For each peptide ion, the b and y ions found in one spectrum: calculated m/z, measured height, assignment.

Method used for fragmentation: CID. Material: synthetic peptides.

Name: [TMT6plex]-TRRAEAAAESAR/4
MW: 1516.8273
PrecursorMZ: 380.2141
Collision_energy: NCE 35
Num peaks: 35
167.10 3 y3^2
175.12 22 y1
215.14 7 b3^3
238.82 4 b4^3
244.16 1 b2^2
246.16 15 y2
267.14 5 y5^2
281.84 100 b5^3
302.66 3 y6^2
305.52 40 b6^3
322.21 3 b3^2
329.20 77 b7^3
331.22 1 b1
333.19 84 y3
338.17 2 y7^2
344.51 14 y10^3
352.88 89 b8^3
357.73 6 b4^2
396.55 85 y11^3
422.25 6 b5^2
424.90 37 b10^3
448.58 10 b11^3
457.77 13 b6^2
462.23 49 y4
487.32 4 b2
493.29 72 b7^2
516.27 8 y10^2
528.81 55 b8^2
533.27 24 y5
593.33 18 b9^2
594.32 3 y11^2
604.30 10 y6
636.85 11 b10^2
675.34 12 y7
875.42 1 y9

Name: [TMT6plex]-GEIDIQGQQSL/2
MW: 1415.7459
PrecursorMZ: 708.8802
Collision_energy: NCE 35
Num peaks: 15
347.19 12 y3
416.23 4 b2
475.25 4 y4
529.32 20 b3
532.27 27 y5
644.35 100 b4
660.33 39 y6
757.43 65 b5
773.42 6 y7
885.49 63 b6
888.44 12 y8
942.51 10 b7
1001.53 4 y9
1070.57 37 b8
1198.63 8 b9

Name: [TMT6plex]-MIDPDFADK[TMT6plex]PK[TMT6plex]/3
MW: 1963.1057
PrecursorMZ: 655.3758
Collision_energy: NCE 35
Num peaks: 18
361.21 7 b1
376.28 16 y1
415.80 99 y3^2
473.33 25 y2
474.29 11 b2
508.83 3 y5^2
582.36 71 y6^2
589.32 95 b3
639.88 1 y7^2
688.40 100 y8^2
746.40 18 b9^2
801.40 33 b5
802.46 17 y10^2
830.59 4 y3
945.61 1 y4
948.47 1 b6
1019.51 2 b7
1134.53 26 b8

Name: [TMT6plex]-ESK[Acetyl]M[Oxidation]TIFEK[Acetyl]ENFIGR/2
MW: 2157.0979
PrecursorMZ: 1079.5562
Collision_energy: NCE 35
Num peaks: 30
345.22 6 y3
359.21 20 b1
446.24 11 b2
492.29 11 y4
606.34 54 y5
616.35 35 b3
698.37 2 y11^2
735.38 21 y6
763.39 12 b4
864.43 14 b5
900.45 2 y14^2
905.48 90 y7
907.45 27 b12^2
977.52 49 b6
992.50 4 b14^2
1034.53 36 y8
1124.59 28 b7
1181.59 100 y9
1253.63 37 b8
1294.68 30 y10
1395.73 36 y11
1423.73 16 b9
1542.76 12 y12
1552.78 31 b10
1666.82 4 b11
1712.87 8 y13
1799.90 17 y14
1813.89 5 b12
1926.97 11 b13
1983.99 5 b14

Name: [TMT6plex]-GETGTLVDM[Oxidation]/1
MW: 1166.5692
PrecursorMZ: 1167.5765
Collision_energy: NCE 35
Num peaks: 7
416.23 3 b2
517.28 3 b3
574.30 2 b4
675.35 9 b5
788.44 24 b6
887.50 39 b7
1002.53 100 b8

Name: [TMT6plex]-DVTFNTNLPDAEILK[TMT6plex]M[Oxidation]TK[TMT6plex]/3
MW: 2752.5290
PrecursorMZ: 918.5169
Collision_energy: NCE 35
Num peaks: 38
345.20 31 b1
376.28 26 y1
444.27 21 b2
477.32 14 y2
491.31 2 y4^2
545.31 26 b3
547.85 5 y5^2
604.40 19 y6^2
624.36 14 y3
668.92 5 y7^2
692.38 31 b4
704.44 98 y8^2
806.42 31 b5
810.48 67 y10^2
867.02 31 y11^2
907.47 12 b6
924.04 5 y12^2
974.56 19 y13^2
981.62 12 y4
1021.52 43 b7
1031.58 31 y14^2
1065.60 55 b15^2
1094.70 17 y5
1105.12 19 y15^2
1134.60 100 b8
1139.11 17 b16^2
1155.64 33 y16^2
1189.64 21 b17^2
1205.18 14 y17^2
1207.78 5 y6
1231.65 7 b9
1336.83 2 y7
1346.68 57 b10
1407.86 5 y8
1546.76 14 b12
1619.94 14 y10
1659.84 5 b13
1772.93 2 b14

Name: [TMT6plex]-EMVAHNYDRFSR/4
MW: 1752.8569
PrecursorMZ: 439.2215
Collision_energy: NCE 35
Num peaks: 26
175.12 3 y1
262.15 2 y2
283.16 33 y4^2
340.68 2 y5^2
359.21 17 b1
365.51 70 y8^3
389.19 26 y9^3
399.21 14 b5^2
409.22 6 y3
422.21 30 y6^2
449.22 4 b9^3
456.23 9 b6^2
465.89 9 y11^3
479.23 94 y7^2
490.25 36 b2
498.24 1 b10^3
527.26 5 b11^3
537.77 2 b7^2
547.76 100 y8^2
565.32 5 y4
583.28 67 y9^2
589.32 37 b3
595.28 22 b8^2
632.81 9 y10^2
660.36 36 b4
698.33 2 y11^2

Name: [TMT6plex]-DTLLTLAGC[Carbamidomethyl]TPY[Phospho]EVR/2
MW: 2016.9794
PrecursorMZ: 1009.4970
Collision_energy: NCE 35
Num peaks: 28
345.20 17 b1
403.23 1 y3
446.24 21 b2
531.21 11 y8^2
559.33 42 b3
646.26 3 y4
672.41 52 b4
673.79 13 y11^2
730.34 3 y12^2
743.31 52 y5
773.46 49 b5
844.36 31 y6
886.54 52 b6
957.58 100 b7
1014.60 15 b8
1061.41 87 y8
1132.45 72 y9
1174.63 21 b9
1245.53 36 y10
1275.68 29 b10
1346.58 47 y11
1372.73 1 b11
1459.67 24 y12
1572.75 8 y13
1615.76 1 b12
1673.80 19 y14
1744.81 8 b13
1843.88 9 b14